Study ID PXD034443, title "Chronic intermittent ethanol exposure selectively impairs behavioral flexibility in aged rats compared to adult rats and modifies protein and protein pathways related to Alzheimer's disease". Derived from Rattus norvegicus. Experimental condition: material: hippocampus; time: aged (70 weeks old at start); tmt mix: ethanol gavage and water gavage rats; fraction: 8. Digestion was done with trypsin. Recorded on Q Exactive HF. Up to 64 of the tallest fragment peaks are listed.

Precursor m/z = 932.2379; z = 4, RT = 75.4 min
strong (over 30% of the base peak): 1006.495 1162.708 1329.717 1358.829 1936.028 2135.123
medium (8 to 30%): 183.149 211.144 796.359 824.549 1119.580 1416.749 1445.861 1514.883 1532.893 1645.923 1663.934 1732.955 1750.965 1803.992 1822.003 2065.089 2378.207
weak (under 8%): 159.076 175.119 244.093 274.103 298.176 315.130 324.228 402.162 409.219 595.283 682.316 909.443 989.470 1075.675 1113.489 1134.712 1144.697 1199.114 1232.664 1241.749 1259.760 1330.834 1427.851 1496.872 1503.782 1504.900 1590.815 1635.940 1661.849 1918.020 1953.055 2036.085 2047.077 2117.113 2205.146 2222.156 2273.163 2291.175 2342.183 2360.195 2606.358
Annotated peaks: y1 = 175.12, y3 = 409.22, y5 = 595.28, y6 = 682.32, y7 = 796.36, y8 = 909.44, y9 = 1006.50, y10 = 1119.58, y11 = 1232.66, y12 = 1329.72, y13 = 1416.75, y14 = 1503.78, y15 = 1590.82, y16 = 1661.85, b2 = 824.55, b5 = 1075.68, b6 = 1162.71, b7 = 1259.76, b8 = 1358.83, b9 = 1445.86, b10 = 1532.89, b11 = 1663.93, b12 = 1750.97, b13 = 1822.00, b15 = 2065.09, b19^2 = 1199.11, y9-NH3 = 989.47, b6-H2O = 1144.70, b7-H2O = 1241.75, b9-H2O = 1427.85, b10-H2O = 1514.88, b11-H2O = 1645.92, b12-H2O = 1732.96, b13-H2O = 1803.99, b15-H2O = 2047.08, b17-H2O = 2205.15, a6 = 1134.71, a8 = 1330.83, a10 = 1504.90, a11 = 1635.94, int. SA = 159.08, int. PL-CO = 183.15, int. PL = 211.14, int. DQ = 244.09, int. SAD = 274.10, int. SPL = 298.18, int. ADQ = 315.13, int. PLL = 324.23, int. SADQ = 402.16
Peptide candidates:
1. [TMTpro]-SK[TMTpro]PPGSPVSSMSADQASSSPLLPLNSGEFSR (confidence 98%)
Modified residues: a TMTpro tag on the N-terminus and a TMTpro tag on K2 | Calculated monoisotopic mass: 3724.9227 Da | Bond coverage: 24 of 30 | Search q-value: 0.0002 | Precursor neutral mass: 3724.922 Da | Residues the ladder does not order: S1-K2, P3-G5, D14-Q15, G27-E28, F29-S30